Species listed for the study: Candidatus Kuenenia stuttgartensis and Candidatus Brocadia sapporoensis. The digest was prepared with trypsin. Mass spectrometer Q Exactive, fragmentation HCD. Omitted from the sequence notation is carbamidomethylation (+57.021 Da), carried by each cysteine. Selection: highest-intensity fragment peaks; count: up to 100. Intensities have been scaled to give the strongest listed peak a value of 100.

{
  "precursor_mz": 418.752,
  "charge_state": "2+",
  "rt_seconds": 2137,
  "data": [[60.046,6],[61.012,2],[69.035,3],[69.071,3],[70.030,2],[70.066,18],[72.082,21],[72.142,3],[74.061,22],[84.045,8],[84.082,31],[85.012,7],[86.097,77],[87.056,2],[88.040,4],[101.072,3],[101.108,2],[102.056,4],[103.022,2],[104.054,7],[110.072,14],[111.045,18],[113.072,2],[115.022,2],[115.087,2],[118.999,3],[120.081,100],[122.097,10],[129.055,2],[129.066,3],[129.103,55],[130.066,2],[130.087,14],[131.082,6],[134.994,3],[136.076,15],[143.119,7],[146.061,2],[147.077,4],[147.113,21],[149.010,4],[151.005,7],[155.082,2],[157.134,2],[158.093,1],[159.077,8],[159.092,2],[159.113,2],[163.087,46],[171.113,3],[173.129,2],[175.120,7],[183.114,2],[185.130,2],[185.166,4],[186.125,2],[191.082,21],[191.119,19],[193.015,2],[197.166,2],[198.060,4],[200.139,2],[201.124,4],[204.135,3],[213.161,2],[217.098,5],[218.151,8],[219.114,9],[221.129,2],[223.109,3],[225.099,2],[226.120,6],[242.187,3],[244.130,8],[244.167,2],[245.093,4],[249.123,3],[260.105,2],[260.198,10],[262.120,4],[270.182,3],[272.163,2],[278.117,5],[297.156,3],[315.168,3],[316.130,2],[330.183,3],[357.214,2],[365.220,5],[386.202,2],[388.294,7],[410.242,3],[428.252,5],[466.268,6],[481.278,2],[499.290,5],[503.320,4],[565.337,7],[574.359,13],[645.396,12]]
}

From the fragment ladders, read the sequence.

The neutral mass of the precursor (m/z 418.752, 2+) is 835.489 Da.

From a start of water plus a proton (19.018), the y ions read from the C-terminal end:
y1 147.113: +128.095 = K
y2 218.151: +71.038 = A
y3 365.220: +147.069 = F
y4 466.268: +101.048 = T
y5 565.337: +99.069 = V
From: last y ion; to: whole peptide (MH+); difference: 271.16 = a gap, not read here

b ladder (N-terminus first), start = proton (1.007):
b2 159.077: +158.070 = a gap, perhaps A + S, or G + T
b3 272.163: +113.086 = L/I

Reading, N- to C-terminus: <158.070>LVTFAK (unresolved stretches are given as masses). Each L may be isoleucine.

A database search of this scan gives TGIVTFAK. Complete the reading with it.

- TG: calculated 158.069, observed 158.070
Peptide mass: 835.480 Da (calculated).

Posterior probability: 0.90
Peak identities: 120.081 [imm(F)]; 86.097 [imm(L/I)]; 129.103 [y1-H2O]; 84.082 [imm(K-NH3)]; 74.061 [a1]; 72.082 [imm(V)]; 147.113 [y1]; 130.087 [y1-NH3]; 159.077 [b2]; 218.151 [y2]; 565.337 [y5]; 466.268 [y4]; 131.082 [a2]; 365.220 [y3]; 201.124 [y2-NH3]; 270.182 [internal-GIV]; 272.163 [b3]; 200.139 [y2-H2O]; 101.108 [imm(K)]; 244.167 [a3]